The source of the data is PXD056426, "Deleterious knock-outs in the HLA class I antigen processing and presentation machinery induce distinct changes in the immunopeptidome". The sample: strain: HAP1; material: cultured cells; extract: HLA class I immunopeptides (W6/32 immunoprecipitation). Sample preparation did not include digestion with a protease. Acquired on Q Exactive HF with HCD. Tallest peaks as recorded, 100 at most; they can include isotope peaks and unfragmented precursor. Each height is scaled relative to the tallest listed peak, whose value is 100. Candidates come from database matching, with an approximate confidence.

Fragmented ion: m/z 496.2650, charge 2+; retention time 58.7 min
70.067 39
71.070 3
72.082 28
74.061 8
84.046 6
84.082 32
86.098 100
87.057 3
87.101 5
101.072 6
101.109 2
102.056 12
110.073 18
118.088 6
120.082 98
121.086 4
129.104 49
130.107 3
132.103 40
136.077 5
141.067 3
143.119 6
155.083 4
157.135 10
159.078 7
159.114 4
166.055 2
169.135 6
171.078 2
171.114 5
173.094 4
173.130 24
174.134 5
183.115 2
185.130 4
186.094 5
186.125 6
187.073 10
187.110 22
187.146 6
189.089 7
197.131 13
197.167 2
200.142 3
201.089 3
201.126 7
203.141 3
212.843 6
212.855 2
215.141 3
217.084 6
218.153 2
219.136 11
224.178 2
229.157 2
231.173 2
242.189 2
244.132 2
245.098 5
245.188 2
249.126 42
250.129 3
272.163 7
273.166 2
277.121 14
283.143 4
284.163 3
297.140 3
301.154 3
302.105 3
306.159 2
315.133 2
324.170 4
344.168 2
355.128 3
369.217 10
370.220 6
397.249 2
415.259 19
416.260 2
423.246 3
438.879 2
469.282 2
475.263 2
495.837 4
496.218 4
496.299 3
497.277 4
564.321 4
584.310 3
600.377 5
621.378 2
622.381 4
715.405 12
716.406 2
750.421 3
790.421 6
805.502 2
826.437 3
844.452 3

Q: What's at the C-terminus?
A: L/I = leucine or isoleucine.

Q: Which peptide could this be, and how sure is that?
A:
- FEDGKPVSL: 99%

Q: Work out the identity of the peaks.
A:
70.067 immonium P
71.070 immonium P+i
72.082 immonium V
84.046 immonium E-18
84.082 immonium K-17
86.098 immonium L/I
87.101 immonium L/I+i
101.109 immonium K
102.056 immonium E
120.082 immonium F
121.086 immonium F+i
132.103 y1
159.114 internal VS-28
169.135 internal PV-28
186.125 internal GK
187.110 internal VS
197.131 internal PV
201.126 y2-18
219.136 y2
249.126 a2
250.129 a2+i
277.121 b2
284.163 internal PVS
301.154 internal DGK
302.105 internal EDG
397.249 y4-18
415.259 y4
416.260 y4+i
600.377 y6
715.405 y7
716.406 y7+i
826.437 y8-18
844.452 y8

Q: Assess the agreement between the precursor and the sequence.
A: The deviation from the calculated m/z of 496.2584 is +13.3 ppm.